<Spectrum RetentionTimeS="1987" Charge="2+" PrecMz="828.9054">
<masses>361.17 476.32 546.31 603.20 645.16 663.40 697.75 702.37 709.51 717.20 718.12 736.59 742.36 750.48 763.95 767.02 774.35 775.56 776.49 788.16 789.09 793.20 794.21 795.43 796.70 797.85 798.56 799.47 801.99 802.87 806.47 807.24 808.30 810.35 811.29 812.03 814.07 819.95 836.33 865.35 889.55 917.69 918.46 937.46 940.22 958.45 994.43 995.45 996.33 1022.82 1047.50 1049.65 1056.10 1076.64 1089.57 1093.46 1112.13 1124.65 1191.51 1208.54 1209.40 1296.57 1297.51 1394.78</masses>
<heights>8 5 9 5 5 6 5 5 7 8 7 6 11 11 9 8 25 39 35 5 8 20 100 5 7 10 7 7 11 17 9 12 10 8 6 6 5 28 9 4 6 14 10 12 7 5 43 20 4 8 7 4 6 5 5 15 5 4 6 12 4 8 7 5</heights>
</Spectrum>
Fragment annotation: 361.17: y2, 476.32: y3, 717.20: y5, 774.35: y6, 937.46: y7, 994.43: y8, 1093.46: y9, 1208.54: y10, 1394.78: y12, 697.75: y12(2+), 663.40: b6, 1296.57: b12, 1191.51: y10-NH3, 546.31: b5-H2O, 702.37: b7-H2O, 865.35: b8-H2O, 819.95: p-H2O(2+), 995.45: y8 iso1, 1209.40: y10 iso1, 1297.51: b12 iso1
Leading candidate: VYSVDVGYGQLDWR (99%)
Mods: none
Elemental formula: C76H109N19O23
Theoretical neutral mass: 1655.7944 Da
Mass error: +1.1 ppm
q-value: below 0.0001
Measured neutral mass: 1655.796 Da
Residues whose order the peaks leave open: V1-Y2, S3-V4, Q10-L11, W13-R14

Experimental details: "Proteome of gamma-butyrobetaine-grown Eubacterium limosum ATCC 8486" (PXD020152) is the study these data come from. The specimen is from Eubacterium limosum. Digestion of the proteins employed trypsin. These spectra were measured on Orbitrap Fusion. Fragments were measured at unit resolution, so match them within 0.5 m/z.